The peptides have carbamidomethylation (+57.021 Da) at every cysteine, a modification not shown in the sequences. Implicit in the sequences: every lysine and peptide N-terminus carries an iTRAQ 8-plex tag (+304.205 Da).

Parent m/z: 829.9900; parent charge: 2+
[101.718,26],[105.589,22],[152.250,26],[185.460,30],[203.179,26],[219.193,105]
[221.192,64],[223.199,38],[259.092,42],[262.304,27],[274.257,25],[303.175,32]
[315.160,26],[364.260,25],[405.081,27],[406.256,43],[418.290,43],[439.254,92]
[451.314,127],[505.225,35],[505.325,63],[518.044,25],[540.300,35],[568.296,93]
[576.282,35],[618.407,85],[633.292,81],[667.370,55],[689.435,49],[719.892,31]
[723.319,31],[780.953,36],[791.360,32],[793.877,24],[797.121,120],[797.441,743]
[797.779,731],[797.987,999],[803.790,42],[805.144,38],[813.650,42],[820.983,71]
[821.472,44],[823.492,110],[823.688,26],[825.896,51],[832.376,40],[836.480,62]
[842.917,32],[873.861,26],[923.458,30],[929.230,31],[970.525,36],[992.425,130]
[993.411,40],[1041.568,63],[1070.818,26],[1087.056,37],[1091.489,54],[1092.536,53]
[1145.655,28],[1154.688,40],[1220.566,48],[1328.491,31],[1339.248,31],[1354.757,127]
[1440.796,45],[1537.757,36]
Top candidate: TVLAM(ox)PFQK 0.90
Modified residues: oxidation on M5
Matched intensity: 30%
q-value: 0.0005
From protein: Uncharacterized protein (PTTT1_LOCUS17549, A0A8J9X3T6)
Location: 288-296
Observed mass: 1657.965 Da
Ions assigned: 451.31 is y1; 823.49 is y4; 970.53 is y5; 1041.57 is y6; 406.26 is b1; 505.33 is b2; 618.41 is b3; 836.48 is b5; 797.99 is precursor-64(2+); 820.98 is precursor-18(2+); 821.47 is precursor-17(2+)

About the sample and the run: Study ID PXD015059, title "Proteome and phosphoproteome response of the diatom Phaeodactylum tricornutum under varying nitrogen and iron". The specimen is from Phaeodactylum tricornutum. Experimental condition: material: cells. Peptides were produced with trypsin as the protease. Instrument for these spectra: LTQ Orbitrap Velos.